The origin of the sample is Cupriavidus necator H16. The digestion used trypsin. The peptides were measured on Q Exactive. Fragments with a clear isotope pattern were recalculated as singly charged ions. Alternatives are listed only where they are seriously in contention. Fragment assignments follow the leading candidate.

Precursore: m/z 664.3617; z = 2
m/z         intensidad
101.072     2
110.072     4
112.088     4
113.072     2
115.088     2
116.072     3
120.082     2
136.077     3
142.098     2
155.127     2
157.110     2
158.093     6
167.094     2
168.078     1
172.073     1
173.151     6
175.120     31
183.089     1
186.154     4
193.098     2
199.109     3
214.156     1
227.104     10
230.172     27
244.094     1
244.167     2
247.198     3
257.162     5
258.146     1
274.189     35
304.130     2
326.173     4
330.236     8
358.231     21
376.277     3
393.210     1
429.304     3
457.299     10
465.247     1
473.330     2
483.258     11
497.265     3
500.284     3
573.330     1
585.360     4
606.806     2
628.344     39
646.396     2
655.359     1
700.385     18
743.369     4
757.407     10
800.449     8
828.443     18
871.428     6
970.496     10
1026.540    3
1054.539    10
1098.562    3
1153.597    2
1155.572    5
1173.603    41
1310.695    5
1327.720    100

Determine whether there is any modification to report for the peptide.
Affirmative: a TMT 6/10/11-plex tag on the N-terminus.

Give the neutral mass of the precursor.
1326.709 Da, which is the difference m/z − 1.00728 multiplied by 2.

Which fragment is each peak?
175.12 y1 | 274.19 y2 | 500.28 y4 | 628.34 y6 | 743.37 y7 | 871.43 y8 | 970.50 y9 | 358.23 b1 | 457.30 b2 | 585.36 b3 | 700.39 b4 | 757.41 b5 | 828.44 b6 | 1054.54 b8 | 1153.60 b9 | 157.11 y1-H2O | 158.09 y1-NH3 | 257.16 y2-NH3 | 483.26 y4-NH3 | 330.24 a1 | 429.30 a2 | 800.45 a6 | 1026.54 a8 | 655.36 p-H2O²⁺ | 1327.72 p | 199.11 internal PE-CO | 227.10 internal PE | 244.09 internal QD | 326.17 internal PEV | 101.07 Q immonium | 112.09 R-NH3 immonium | 230.17 tag ion

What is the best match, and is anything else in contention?
[TMT6plex]-QVQDGAPEVR
Match probability: 0.99
Other contenders: none found

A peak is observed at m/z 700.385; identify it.
The ion b4 gives the peak at m/z 700.385; it corresponds to the first 4 residues (QVQD), charge 1+.

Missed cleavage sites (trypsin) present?
Count: 0.

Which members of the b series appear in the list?
b1, b2, b3, b4, b5, b6, b8 and b9.